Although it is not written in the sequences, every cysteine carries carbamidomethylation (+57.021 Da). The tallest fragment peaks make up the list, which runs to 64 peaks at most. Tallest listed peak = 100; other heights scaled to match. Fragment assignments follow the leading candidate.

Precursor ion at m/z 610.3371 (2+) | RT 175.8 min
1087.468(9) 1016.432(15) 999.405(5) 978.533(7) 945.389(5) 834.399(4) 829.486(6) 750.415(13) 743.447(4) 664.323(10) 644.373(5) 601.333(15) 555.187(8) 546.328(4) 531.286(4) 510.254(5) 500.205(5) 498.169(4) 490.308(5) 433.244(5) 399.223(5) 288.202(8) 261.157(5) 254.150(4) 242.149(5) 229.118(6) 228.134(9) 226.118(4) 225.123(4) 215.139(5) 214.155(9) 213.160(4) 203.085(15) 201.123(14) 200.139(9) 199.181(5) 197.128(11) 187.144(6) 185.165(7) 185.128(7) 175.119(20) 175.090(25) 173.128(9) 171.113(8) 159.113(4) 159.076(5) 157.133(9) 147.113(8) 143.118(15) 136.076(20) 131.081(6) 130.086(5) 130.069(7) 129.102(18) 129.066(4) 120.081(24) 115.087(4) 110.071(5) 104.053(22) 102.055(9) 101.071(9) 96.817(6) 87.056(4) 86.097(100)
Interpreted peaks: 86.097 (L/I immonium), 87.056 (N immonium), 101.071 (a1), 120.081 (F immonium), 129.102 (y1-H2O), 130.086 (y1-NH3), 147.113 (y1), 214.155 (a2), 225.123 (b2-NH3), 242.149 (b2), 261.157 (y2), 399.223 (internal LDLG), 433.244 (y4), 510.254 (b5-NH3), 546.328 (y5), 601.333 (parent-H2O^2+), 750.415 (y7), 978.533 (y9)
Proposed sequence: QLDLGFLTANK
Reliability: 85%
Other candidates: other - 15%
Monoisotopic mass: 1218.6608 Da
Precursor mass error: -1.0 ppm
Intensity explained: 39%
Bond coverage: 6 of 10
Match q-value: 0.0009
Measured neutral mass: 1218.660 Da
Order not fixed by the main ion series: Q1-L2, D3-L4, G5-F6, T8-A9

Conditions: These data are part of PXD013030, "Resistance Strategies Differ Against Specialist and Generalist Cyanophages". Sample conditions: organism: Synechococcus; treatment: cyanophage infection. Proteolytic enzyme: trypsin. Spectra were recorded on Q Exactive using HCD fragmentation.